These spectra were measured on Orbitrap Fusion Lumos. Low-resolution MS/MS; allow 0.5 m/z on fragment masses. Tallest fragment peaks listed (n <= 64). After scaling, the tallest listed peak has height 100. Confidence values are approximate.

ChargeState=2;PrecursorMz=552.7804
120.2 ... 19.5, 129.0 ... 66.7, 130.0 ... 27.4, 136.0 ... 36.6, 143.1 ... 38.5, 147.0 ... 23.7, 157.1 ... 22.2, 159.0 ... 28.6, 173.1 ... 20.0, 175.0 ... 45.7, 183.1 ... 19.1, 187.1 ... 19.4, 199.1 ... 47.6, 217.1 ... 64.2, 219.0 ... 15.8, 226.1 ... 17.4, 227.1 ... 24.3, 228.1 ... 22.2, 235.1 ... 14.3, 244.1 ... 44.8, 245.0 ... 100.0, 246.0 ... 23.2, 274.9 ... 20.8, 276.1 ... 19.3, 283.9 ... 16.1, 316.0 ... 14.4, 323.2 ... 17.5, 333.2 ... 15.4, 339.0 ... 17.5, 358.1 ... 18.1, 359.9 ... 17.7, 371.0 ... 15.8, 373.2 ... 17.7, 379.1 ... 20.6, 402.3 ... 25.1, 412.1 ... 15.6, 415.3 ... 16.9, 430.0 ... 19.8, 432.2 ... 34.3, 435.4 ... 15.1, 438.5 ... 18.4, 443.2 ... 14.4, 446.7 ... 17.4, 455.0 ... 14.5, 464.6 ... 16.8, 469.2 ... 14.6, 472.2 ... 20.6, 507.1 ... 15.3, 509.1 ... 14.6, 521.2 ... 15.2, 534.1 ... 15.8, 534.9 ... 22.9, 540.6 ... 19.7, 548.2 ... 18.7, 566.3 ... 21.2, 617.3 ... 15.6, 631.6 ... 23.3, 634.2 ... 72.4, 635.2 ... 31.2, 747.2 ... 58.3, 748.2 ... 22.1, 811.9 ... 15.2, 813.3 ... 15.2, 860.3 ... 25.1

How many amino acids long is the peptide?
A total of 10 residues.

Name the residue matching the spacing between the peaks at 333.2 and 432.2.
They sit 99.0 apart, and that matches valine (V) (residue mass 99.1).

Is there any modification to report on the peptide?
Modifications to report: none.

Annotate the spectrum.
y1 +R (175.0); y3 +AS (333.2); y4 +V (432.2); y6 +SD (634.2); y7 +L (747.2); y8 +I (860.3); b2 +DE (245.0); b3 +I (358.1); y1-H2O (157.1); a2 (217.1); a4 (443.2); y6 iso1 (635.2); y7 iso1 (748.2)

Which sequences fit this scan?
DEILSDVASR [90%]; alternatively KFS[Phospho]GMTLLK [10%]

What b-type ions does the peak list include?
b2 and b3.

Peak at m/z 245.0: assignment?
The annotation at m/z 245.0 is b2, which stands for the first 2 residues (DE), charge 1+.